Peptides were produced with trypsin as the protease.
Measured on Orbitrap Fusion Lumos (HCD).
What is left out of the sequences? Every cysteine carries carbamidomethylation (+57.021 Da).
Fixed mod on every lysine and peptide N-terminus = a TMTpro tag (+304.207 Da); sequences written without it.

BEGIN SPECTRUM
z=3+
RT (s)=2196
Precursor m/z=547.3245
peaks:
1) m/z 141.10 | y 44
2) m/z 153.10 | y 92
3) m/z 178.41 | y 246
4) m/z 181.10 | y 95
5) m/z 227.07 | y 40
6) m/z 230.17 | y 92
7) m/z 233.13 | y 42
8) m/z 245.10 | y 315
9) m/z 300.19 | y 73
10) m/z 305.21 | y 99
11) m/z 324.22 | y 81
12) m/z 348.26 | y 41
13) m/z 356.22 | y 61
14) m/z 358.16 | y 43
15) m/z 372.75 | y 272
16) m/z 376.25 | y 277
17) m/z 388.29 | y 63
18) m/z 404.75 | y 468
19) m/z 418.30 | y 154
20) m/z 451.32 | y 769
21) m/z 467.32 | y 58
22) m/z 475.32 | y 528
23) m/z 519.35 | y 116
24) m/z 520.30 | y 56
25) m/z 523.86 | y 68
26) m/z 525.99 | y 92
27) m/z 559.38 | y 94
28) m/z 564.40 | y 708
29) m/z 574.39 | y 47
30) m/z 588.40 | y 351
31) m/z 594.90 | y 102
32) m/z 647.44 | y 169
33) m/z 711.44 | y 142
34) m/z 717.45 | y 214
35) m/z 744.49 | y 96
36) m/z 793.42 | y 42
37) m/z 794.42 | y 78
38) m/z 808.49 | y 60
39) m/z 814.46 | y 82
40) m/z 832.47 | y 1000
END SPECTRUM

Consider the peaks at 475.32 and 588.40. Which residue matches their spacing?
The difference is 113.08, which corresponds to leucine or isoleucine (L/I), residue mass 113.08.

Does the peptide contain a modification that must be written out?
Reportable modification: yes; oxidation on M7.

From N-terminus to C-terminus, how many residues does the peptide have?
Length: 9 residues.

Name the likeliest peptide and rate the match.
AVLEDPM[Oxidation]LK
Conf.: confident

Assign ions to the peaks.
245.10  int. PM[Oxidation]
305.21  tag ion
324.22  y3-CH4SO++
348.26  a1
356.22  y3++
358.16  int. LED
372.75  y4-CH4SO++
376.25  b1
404.75  y4++
451.32  y1
475.32  b2
525.99  precursor-CH4SO+++
564.40  y2
588.40  b3
647.44  y3-CH4SO
711.44  y3
717.45  b4
744.49  y4-CH4SO
808.49  y4
814.46  b5-H2O
832.47  b5